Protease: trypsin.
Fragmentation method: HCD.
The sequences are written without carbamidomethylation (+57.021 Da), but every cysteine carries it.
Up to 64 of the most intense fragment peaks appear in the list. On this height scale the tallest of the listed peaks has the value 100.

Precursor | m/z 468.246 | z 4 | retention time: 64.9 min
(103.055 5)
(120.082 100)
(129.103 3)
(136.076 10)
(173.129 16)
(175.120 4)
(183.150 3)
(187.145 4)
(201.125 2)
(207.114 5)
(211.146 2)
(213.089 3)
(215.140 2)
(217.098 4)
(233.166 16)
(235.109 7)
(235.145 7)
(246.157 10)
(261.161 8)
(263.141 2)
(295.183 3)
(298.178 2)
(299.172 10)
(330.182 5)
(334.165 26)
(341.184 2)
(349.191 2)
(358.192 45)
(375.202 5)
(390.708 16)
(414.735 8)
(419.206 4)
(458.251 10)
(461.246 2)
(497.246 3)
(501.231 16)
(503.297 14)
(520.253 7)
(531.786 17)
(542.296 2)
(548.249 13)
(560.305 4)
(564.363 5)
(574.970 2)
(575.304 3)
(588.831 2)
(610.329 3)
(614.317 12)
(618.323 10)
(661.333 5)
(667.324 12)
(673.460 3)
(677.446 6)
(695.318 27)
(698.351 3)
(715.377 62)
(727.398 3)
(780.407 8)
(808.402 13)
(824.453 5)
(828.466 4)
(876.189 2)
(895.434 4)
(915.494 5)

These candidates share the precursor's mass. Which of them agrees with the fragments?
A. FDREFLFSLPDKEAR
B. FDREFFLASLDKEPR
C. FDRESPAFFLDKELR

A, that is, FDREFLFSLPDKEAR. Matched b and y fragment ions: 17 for A, 7 for B and 4 for C.

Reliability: 99%
Assignments: 120.082 = imm F, 173.129 = internal SL-CO, 175.120 = y1, 183.150 = internal LP-CO, 201.125 = internal SL, 211.146 = internal LP, 213.089 = internal PD, 233.166 = internal FL-CO, 235.109 = a2, 246.157 = y2, 261.161 = internal FL, 298.178 = internal SLP, 341.184 = internal PDK, 349.191 = y6-H2O++, 358.192 = y6++, 375.202 = y3, 414.735 = y7++, 419.206 = b3, 458.251 = y8++, 503.297 = y4, 520.253 = a4, 531.786 = y9++, 548.249 = b4, 574.970 = y14+++, 575.304 = y14+++ isotope, 618.323 = y5, 667.324 = a5, 695.318 = b5, 698.351 = y6-NH3, 715.377 = y6, 780.407 = a6, 808.402 = b6, 828.466 = y7, 915.494 = y8